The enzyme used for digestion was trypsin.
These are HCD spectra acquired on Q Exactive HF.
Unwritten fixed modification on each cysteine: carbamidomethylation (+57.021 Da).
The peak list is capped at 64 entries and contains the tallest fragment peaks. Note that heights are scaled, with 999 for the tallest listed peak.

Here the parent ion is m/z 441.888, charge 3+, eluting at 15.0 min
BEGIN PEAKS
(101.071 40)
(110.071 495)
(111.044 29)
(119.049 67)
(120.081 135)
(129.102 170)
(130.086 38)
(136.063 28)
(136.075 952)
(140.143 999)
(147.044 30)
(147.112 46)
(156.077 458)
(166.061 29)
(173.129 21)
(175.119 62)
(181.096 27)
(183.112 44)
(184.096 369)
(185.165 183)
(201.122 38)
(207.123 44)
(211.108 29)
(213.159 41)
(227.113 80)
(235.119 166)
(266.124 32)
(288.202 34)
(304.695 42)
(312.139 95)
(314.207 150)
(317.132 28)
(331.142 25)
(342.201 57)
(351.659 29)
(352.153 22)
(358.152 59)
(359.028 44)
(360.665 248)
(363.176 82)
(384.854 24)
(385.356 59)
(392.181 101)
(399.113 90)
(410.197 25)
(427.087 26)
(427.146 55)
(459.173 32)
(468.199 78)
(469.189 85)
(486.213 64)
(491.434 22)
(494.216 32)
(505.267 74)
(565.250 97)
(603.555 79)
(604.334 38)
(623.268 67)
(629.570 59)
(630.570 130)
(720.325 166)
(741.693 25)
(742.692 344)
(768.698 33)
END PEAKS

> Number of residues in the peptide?
The peptide has 10 residues.

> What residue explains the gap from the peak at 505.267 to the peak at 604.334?
Observed difference: 99.067. Matching residue: valine (V). Residue mass: 99.068.

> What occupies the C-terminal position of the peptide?
That is histidine (H).

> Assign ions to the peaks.
156.08 y1 | 227.11 y2 | 358.15 y3 | 486.21 y4 | 623.27 y5 | 312.14 y5^2 | 720.33 y6 | 360.67 y6^2 | 410.20 y7^2 | 392.18 b2 | 505.27 b3 | 604.33 b4 | 468.20 y4-H2O | 469.19 y4-NH3 | 352.15 y6-NH3^2 | 185.17 internal LV-CO | 207.12 internal PH-CO | 213.16 internal LV | 235.12 internal PH | 266.12 internal HQ | 314.21 internal K(succ)L-CO | 331.14 internal QMA | 342.20 internal K(succ)L | 363.18 internal PHQ | 494.22 internal PHQM | 565.25 internal PHQMA | 101.07 Q immonium | 110.07 H immonium | 136.08 Y immonium

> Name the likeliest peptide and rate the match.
{"YK(succ)LVPHQMAH": "90%"}

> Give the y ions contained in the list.
y1, y2, y3, y4, y5, y6 and y7.

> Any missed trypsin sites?
Missed cleavages: none.

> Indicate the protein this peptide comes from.
Cytochrome c oxidase subunit 5B, mitochondrial (Cox5b, P19536), residues 119 to 128; it is shared, with other genes numbering 1.